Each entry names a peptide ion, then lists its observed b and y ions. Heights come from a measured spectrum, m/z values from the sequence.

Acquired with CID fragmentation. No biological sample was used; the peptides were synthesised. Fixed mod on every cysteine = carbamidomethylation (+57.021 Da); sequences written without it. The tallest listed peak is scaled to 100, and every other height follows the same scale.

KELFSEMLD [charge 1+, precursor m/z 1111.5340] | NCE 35
371.23 [2.2] (b3)
378.17 [0.2] (y3)
507.21 [0.2] (y4)
518.30 [5.8] (b4)
594.24 [0.4] (y5)
605.33 [4.3] (b5)
734.37 [16.5] (b6)
741.31 [1.4] (y6)
854.40 [2.5] (y7)
865.41 [37.5] (b7)
978.50 [100.0] (b8)
983.44 [1.8] (y8)

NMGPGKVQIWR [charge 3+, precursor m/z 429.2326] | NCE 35
175.12 [0.2] (y1)
181.10 [0.1] (y2++)
237.64 [0.1] (y3++)
246.09 [10.2] (b2)
293.14 [0.3] (b6++)
301.67 [0.3] (y4++)
303.11 [3.2] (b3)
342.68 [0.2] (b7++)
351.21 [0.8] (y5++)
361.20 [1.7] (y2)
400.16 [0.1] (b4)
406.71 [0.5] (b8++)
415.26 [0.4] (y6++)
443.77 [0.7] (y7++)
457.19 [0.1] (b5)
463.25 [0.1] (b9++)
474.28 [1.3] (y3)
492.29 [13.2] (y8++)
520.80 [100.0] (y9++)
556.29 [0.1] (b10++)
585.28 [0.4] (b6)
586.32 [1.8] (y10++)
602.34 [0.5] (y4)
684.35 [0.1] (b7)
701.41 [0.3] (y5)
812.41 [0.1] (b8)
829.50 [0.1] (y6)
886.53 [0.1] (y7)
925.49 [0.1] (b9)

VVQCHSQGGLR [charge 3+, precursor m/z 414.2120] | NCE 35
173.12 [0.2] (y3++)
175.12 [0.7] (y1)
199.14 [22.2] (b2)
265.66 [0.2] (y5++)
288.20 [0.1] (y2)
309.17 [0.6] (y6++)
312.65 [0.5] (b5++)
327.20 [6.6] (b3)
345.22 [0.4] (y3)
356.17 [0.8] (b6++)
377.70 [4.1] (y7++)
402.25 [9.6] (y4)
420.20 [0.2] (b7++)
448.71 [3.3] (b8++)
457.72 [25.1] (y8++)
477.22 [0.4] (b9++)
487.23 [0.7] (b4)
521.75 [100.0] (y9++)
530.30 [1.4] (y5)
533.76 [0.7] (b10++)
571.28 [22.5] (y10++)
617.34 [0.6] (y6)
624.29 [0.5] (b5)
711.32 [0.1] (b6)
754.40 [0.6] (y7)
914.43 [0.1] (y8)

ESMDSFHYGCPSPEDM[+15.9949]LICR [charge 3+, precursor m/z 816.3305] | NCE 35
281.16 [1.0] (y4++)
335.15 [7.6] (y2)
348.12 [1.8] (b3)
354.68 [0.8] (y5++)
412.19 [5.2] (y6++)
417.66 [2.2] (b7++)
448.23 [8.5] (y3)
463.15 [2.2] (b4)
499.19 [3.8] (b8++)
525.24 [50.0] (y8++)
550.18 [4.7] (b5)
561.32 [7.2] (y4)
617.28 [47.0] (y10++)
656.24 [3.9] (b11++)
697.30 [13.7] (y11++)
699.76 [12.1] (b12++)
708.35 [13.9] (y5)
725.81 [9.9] (y12++)
807.34 [100.0] (y13++)
823.38 [5.5] (y6)
870.32 [4.1] (b15++)
875.87 [7.3] (y14++)
943.84 [6.0] (b16++)
949.41 [9.3] (y15++)
952.42 [9.6] (y7)
992.92 [10.7] (y16++)
997.37 [5.6] (b8)
1000.38 [9.1] (b17++)
1049.48 [60.2] (y8)
1050.43 [27.4] (y17++)
1054.39 [2.4] (b9)
1056.92 [7.8] (b18++)
1115.95 [10.4] (y18++)
1136.51 [9.7] (y9)
1136.94 [9.7] (b19++)
1214.42 [13.6] (b10)
1233.56 [9.5] (y10)
1311.48 [0.6] (b11)
1393.59 [0.4] (y11)
1398.51 [5.4] (b12)
1624.60 [0.2] (b14)